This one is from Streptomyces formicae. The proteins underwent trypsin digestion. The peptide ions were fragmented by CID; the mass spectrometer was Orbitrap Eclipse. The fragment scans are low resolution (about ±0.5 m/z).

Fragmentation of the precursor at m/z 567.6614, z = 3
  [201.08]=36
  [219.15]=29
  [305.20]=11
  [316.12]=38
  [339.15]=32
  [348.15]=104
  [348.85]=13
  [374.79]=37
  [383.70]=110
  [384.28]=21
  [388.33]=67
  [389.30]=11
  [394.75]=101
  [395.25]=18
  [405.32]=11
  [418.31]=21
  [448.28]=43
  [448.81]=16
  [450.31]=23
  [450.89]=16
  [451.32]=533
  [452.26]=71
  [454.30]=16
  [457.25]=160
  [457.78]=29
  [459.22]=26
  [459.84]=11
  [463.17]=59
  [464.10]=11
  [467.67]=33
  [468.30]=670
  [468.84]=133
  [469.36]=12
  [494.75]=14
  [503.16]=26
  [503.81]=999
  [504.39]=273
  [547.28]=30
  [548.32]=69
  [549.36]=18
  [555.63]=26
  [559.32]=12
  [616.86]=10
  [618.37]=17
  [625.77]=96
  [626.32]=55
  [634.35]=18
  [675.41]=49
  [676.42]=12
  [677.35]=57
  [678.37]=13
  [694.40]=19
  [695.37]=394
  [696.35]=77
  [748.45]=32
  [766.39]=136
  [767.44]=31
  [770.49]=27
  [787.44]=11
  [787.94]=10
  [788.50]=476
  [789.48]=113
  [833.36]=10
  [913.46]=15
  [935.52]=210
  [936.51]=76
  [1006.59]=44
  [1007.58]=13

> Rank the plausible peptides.
[+304.2071]-IEAGLFAEDK[+304.2071]
Conf.: 0.99

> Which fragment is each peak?
348.15	y3++
383.70	y4++
394.75	b5++
418.31	b1
448.28	y5-H2O++
451.32	y1
452.26	y1 isotope
457.25	y5++
468.30	b6++
503.81	b7++
547.28	b2
548.32	y2-H2O
549.36	y2-H2O isotope
625.77	b9++
675.41	b4
676.42	b4 isotope
677.35	y3-H2O
678.37	y3-H2O isotope
695.37	y3
696.35	y3 isotope
748.45	y4-H2O
766.39	y4
767.44	y4 isotope
770.49	b5-H2O
788.50	b5
789.48	b5 isotope
913.46	y5
935.52	b6
936.51	b6 isotope
1006.59	b7
1007.58	b7 isotope

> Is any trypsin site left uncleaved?
Missed cleavages: none.